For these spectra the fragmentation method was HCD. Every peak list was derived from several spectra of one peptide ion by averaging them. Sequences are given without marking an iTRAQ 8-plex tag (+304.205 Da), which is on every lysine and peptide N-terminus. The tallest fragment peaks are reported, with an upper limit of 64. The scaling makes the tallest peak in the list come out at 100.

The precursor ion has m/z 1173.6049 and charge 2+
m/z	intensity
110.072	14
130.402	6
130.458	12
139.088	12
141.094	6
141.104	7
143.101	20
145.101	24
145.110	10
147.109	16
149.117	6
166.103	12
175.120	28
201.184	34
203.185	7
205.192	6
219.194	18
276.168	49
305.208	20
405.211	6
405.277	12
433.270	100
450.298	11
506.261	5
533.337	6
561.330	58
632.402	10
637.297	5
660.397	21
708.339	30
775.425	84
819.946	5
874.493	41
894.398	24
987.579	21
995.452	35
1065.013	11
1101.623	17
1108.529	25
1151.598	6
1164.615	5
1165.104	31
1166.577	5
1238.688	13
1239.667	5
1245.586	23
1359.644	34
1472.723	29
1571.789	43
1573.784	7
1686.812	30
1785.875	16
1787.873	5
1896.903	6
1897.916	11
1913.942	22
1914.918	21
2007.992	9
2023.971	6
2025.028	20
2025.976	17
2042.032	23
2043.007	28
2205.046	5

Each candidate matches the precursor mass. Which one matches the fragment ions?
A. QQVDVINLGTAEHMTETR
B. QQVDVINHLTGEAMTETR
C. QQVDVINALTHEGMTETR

Option: B; peptide: QQVDVINHLTGEAMTETR. Matched ions (b and y): 19 for A, 25 for B and 19 for C.

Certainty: 99%
Explained peaks: {"110.07": "immonium H", "175.12": "y1", "276.17": "y2", "305.21": "cleaved tag", "405.21": "y3", "405.28": "a1", "433.27": "b1", "506.26": "y4", "533.34": "a2", "561.33": "b2", "632.40": "a3", "637.30": "y5", "660.40": "b3", "708.34": "y6", "775.43": "b4", "819.95": "b12++", "874.49": "b5", "894.40": "y8", "987.58": "b6", "995.45": "y9", "1101.62": "b7", "1108.53": "y10", "1164.62": "prec-H2O++", "1165.10": "prec-NH3++", "1238.69": "b8", "1245.59": "y11", "1359.64": "y12", "1472.72": "y13", "1571.79": "y14", "1686.81": "y15", "1785.88": "y16", "1896.90": "y17-NH3", "1897.92": "y17-NH3 isotope", "1913.94": "y17", "1914.92": "y17 isotope"}